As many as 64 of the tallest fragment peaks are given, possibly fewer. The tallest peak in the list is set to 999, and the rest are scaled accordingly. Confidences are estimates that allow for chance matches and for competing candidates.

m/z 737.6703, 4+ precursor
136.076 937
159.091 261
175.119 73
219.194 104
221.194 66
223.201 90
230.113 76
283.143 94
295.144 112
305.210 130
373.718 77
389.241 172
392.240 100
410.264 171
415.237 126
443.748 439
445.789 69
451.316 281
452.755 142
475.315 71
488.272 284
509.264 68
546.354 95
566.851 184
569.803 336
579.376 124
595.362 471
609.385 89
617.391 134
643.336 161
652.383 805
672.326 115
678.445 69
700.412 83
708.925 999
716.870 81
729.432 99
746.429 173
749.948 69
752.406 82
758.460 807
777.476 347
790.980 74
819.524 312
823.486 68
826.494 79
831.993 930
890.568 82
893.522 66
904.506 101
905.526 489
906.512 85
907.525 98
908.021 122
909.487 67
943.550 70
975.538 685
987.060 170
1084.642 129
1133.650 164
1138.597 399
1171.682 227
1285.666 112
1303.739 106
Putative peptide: (itraq8)-AVAAETGAYFFVINGPEVISK(itraq8)R
Certainty: 99%
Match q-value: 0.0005
Protein: Cell division cycle protein 48 (sCdc48, B7G1T3)
Species: Phaeodactylum tricornutum
Measured neutral mass: 2946.652 Da
Stretches of unproven order: A1-V2, T6-G7, P16-K21
What each peak is:
ion	m/z
y_1	175.119
y_7^2	566.851
y_8^2	595.362
y_9^2	652.383
y_10^2	708.925
y_11^2	758.460
y_12^2	831.993
y_13^2	905.526
y_14^2	987.060
b_2	475.315
b_3	546.354
b_4	617.391
b_5	746.429
b_7	904.506
b_8	975.538
b_9	1138.597
b_10	1285.666
y_10-NH3^2	700.412
y_11-NH3^2	749.948
y_12-NH3^2	823.486
int. TGA	230.113
int. FF	295.144
Imm-Y	136.076
tag ion	305.210

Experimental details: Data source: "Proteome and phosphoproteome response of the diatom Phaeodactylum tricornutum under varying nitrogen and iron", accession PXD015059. The origin of the sample is Phaeodactylum tricornutum. Sample details: material: cells. Protease for the digest: trypsin. Instrument | LTQ Orbitrap Velos.